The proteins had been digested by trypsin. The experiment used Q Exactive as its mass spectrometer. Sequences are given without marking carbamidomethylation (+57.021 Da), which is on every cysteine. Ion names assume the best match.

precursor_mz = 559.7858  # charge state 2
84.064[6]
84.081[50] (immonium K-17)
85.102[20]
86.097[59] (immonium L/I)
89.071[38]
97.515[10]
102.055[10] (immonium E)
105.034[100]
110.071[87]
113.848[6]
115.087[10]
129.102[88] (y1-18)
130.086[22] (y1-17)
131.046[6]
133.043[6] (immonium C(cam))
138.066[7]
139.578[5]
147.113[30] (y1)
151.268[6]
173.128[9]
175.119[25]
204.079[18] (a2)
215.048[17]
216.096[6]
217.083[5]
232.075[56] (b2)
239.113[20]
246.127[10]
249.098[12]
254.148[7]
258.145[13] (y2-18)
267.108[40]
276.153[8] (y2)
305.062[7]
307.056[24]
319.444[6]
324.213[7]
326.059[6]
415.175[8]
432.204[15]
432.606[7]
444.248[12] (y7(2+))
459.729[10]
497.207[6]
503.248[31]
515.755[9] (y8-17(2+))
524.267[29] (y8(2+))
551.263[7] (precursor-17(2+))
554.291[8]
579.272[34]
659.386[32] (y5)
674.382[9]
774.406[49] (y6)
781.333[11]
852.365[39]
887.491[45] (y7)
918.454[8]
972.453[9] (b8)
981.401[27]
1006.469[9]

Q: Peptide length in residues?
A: Residue count: 9.

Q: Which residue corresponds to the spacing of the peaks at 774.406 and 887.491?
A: A difference of 113.085 is observed; it matches leucine or isoleucine (L/I), residue mass 113.084.

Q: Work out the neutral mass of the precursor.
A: Evaluating 2 × (m/z − 1.00728) gives 1117.557 Da.

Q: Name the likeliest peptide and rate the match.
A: ACIDNRLEK (near certain)